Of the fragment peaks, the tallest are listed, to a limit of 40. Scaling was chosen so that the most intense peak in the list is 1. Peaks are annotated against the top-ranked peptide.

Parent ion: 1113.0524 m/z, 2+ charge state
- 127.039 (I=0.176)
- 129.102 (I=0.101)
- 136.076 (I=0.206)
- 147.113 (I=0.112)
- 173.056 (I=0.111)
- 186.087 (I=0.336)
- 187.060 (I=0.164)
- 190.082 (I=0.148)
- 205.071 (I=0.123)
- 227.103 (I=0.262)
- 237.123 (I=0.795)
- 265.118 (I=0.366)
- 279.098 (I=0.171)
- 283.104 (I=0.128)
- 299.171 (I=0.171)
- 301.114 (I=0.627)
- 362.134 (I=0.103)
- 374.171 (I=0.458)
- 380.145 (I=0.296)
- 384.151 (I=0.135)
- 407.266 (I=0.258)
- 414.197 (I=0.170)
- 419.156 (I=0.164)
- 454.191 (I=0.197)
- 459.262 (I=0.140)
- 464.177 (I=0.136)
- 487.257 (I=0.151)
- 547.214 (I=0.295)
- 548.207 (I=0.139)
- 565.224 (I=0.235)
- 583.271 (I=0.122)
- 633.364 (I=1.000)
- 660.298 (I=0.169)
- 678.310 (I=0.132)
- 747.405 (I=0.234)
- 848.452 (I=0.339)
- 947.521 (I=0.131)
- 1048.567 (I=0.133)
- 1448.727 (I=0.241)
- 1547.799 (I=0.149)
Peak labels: 633.364 [y5], 237.123 [a2], 301.114 [int(DGQ)], 374.171 [int(PEF)], 265.118 [b2], 848.452 [y7], 186.087 [int(GQ)], 380.145 [b3], 547.214 [b5-H2O], 227.103 [int(PE)], 407.266 [y3], 1448.727 [y13], 565.224 [b5], 747.405 [y6], 136.076 [imm. Y], 279.098 [int(YD)], 299.171 [int(GQI)], 414.197 [int(DGQI)], 660.298 [b6-H2O], 419.156 [b4-H2O], 487.257 [int(PEFI)], 1547.799 [y14], 464.177 [int(YDGQ)], 1048.567 [y9], 678.310 [b6], 947.521 [y8], 147.113 [y1], 173.056 [int(DG)], 362.134 [b3-H2O], 129.102 [y1-H2O]
Call: TYDGQIVGDDLTVTNPEFIK
Match confidence: confident
Chemical formula: C99H153N23O35; Theoretical neutral mass: 2224.0899 Da; Precursor error: +0.1 ppm; Matched intensity: 85%; Backbone bonds with an ion: 12 of 19; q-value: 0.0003; Observed mass: 2224.090 Da

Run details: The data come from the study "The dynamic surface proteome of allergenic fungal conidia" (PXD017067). Sample conditions: organism: Alternaria alternata; material: resting conidia. Peptides were generated by digestion with trypsin. The peptides were measured on Q Exactive.